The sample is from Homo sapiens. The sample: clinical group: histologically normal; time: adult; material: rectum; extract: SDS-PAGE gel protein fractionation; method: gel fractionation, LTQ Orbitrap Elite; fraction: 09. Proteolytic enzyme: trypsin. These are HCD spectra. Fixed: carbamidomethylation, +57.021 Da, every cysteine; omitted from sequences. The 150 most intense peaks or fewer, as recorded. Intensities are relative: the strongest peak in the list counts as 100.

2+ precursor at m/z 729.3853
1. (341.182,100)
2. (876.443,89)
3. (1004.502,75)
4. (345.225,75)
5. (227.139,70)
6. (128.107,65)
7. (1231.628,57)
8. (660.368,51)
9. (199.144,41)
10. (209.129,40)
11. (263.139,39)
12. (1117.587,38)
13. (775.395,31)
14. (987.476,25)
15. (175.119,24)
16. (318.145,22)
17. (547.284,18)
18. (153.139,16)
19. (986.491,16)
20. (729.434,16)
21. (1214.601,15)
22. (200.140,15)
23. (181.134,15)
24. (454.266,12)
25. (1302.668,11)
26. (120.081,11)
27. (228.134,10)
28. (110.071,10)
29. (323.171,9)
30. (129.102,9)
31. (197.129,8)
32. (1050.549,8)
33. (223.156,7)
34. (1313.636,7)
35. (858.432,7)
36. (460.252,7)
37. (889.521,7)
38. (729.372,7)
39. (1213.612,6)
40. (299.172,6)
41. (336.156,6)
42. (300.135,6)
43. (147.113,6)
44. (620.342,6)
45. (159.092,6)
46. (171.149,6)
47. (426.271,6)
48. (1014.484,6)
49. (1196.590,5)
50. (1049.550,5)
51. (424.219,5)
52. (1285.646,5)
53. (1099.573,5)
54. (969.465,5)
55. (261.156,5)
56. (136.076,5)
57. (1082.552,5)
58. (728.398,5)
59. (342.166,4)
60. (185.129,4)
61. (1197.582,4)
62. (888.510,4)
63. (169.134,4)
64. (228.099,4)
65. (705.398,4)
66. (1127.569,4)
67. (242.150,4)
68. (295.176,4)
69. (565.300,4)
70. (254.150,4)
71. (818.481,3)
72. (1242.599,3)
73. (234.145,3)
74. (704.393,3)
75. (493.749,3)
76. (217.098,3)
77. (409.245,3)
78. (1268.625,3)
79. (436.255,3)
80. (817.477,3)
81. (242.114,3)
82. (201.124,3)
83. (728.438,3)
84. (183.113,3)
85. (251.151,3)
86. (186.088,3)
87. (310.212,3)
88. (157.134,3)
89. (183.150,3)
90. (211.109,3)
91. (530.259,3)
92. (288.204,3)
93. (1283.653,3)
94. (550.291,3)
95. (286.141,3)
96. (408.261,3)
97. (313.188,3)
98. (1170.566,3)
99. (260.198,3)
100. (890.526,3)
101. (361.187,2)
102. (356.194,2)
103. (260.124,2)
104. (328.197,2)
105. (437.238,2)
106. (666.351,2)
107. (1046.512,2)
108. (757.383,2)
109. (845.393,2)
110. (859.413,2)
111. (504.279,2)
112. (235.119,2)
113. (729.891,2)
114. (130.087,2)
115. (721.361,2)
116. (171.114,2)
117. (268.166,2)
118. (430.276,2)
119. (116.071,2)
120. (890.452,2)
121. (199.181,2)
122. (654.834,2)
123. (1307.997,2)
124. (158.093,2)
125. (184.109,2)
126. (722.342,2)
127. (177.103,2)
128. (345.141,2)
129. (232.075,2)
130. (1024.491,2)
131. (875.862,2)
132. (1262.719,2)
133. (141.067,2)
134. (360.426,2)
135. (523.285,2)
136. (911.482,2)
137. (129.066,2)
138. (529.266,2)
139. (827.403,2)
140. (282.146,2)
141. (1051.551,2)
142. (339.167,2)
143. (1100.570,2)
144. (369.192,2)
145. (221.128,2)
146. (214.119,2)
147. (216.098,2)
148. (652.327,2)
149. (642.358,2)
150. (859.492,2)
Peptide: (+42.01)-IANLQTDLSDGLR (very strong, 99%)
Modifications: acetylation on the N-terminus | Formula: C61H104N18O23 | Share of listed intensity explained: 70% | Backbone bonds with an ion: 12 of 12 | Protein match: Filamin-A (FLNA, P21333) | Position in protein: 64-76 | Organism: Homo sapiens | Residues the ladder does not order: none
Peaks accounted for:
a1	128.107
y1-NH3	158.093
internal GL	171.114
y1	175.119
internal LS-H2O	183.113
internal AN	186.088
a2	199.144
internal NL-CO	200.140
internal LS	201.124
b2-H2O	209.129
b2	227.139
internal NL	228.134
internal LQ	242.150
internal DGL	286.141
y2	288.204
internal ANL	299.172
a3	313.188
b3-H2O	323.171
y3-NH3	328.197
b3	341.182
internal QTD	345.141
y3	345.225
internal NLQ	356.194
a4	426.271
b4-H2O	436.255
b4-NH3	437.238
b4	454.266
y4	460.252
y9-H2O^2+	493.749
y5-NH3	530.259
y5	547.284
y10-H2O^2+	550.291
b5-NH3	565.300
y6-H2O	642.358
y6	660.368
b6-NH3	666.351
y7-H2O	757.383
y7	775.395
y8-H2O	858.432
y8-NH3	859.413
y8	876.443
b8	911.482
y9-H2O	986.491
y9-NH3	987.476
y9	1004.502
y10-H2O	1099.573
y10-H2O 13C	1100.570
y10	1117.587
b11	1170.566
y11-H2O	1213.612
y11-NH3	1214.601
y11	1231.628
b12	1283.653
y12-NH3	1285.646
y12	1302.668